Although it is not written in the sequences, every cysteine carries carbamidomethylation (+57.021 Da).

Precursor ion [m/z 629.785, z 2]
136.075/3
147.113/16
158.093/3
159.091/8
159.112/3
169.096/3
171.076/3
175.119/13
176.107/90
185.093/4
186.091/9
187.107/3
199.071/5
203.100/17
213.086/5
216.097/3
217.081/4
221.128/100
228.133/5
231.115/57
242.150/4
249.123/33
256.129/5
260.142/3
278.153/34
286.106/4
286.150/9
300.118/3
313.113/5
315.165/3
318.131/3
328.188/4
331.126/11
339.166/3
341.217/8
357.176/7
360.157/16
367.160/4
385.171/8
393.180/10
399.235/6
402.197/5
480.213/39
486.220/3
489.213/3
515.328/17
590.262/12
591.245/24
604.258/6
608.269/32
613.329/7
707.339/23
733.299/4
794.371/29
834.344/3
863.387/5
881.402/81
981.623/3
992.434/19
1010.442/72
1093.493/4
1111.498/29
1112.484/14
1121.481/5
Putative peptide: FTESSVQSDMK
Probability correct: 99%
Alternatives: -
Modified residues: none | Precursor neutral mass: 1257.555 Da | Order not fixed by the main ion series: none
Fragment annotation:
147.113	y1 +K
278.153	y2 +M
393.180	y3 +D
480.213	y4 +S
608.269	y5 +Q
707.339	y6 +V
794.371	y7 +S
881.402	y8 +S
1010.442	y9 +E
1111.498	y10 +T
249.123	b2 +FT
260.142	y2-H2O
590.262	y5-H2O
591.245	y5-NH3
863.387	y8-H2O
992.434	y9-H2O
231.115	b2-H2O
360.157	b3-H2O
221.128	a2
159.112	SV-CO internal
169.096	SV-H2O internal
187.107	SV internal
199.071	ES-H2O internal
216.097	QS internal
217.081	ES internal
228.133	VQ internal
300.118	TES-H2O internal
313.113	QSD-H2O internal
315.165	SVQ internal
318.131	TES internal
331.126	QSD internal
402.197	SSVQ internal

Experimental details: Recorded for this sample: organism: Plasmodium falciparum. Digested with trypsin. Fragmentation by HCD.